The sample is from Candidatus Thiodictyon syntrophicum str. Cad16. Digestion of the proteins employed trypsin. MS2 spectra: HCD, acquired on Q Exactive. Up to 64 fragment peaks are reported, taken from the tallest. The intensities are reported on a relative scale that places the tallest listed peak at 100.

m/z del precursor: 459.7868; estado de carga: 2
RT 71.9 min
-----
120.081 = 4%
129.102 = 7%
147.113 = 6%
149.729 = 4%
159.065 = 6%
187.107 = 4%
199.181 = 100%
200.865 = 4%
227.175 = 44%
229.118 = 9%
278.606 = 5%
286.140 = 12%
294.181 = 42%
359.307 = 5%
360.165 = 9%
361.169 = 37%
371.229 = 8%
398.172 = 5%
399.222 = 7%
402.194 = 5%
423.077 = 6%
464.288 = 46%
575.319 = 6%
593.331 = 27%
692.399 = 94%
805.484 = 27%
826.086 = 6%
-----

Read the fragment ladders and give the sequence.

Precursor m/z 459.7868 at 2+ works out to 917.559 Da neutral mass.

y series, reading in from the C-terminus, initial value water plus a proton (19.018):
y1 147.113: +128.095 = K
y2 294.181: +147.068 = F
y4 464.288: +170.107 = possibly A + V, or G + L/I
y5 593.331: +129.043 = E
y6 692.399: +99.068 = V
y7 805.484: +113.085 = L/I
From the final y ion to the whole peptide (MH+): 113.08 = L/I

Putting the steps together: LLVE[gap 170.107]FK. This is not a full sequence. I and L are not distinguished.

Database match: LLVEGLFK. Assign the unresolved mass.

- GL: calculated 170.106, observed 170.107
The peptide's calculated mass is 917.559 Da.

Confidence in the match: 0.99
Peak labels: 120.081 = immonium F; 129.102 = y1-H2O; 147.113 = y1; 199.181 = a2; 227.175 = b2; 229.118 = int. VE; 286.140 = int. VEG; 294.181 = y2; 399.222 = int. LVEG; 464.288 = y4; 575.319 = y5-H2O; 593.331 = y5; 692.399 = y6; 805.484 = y7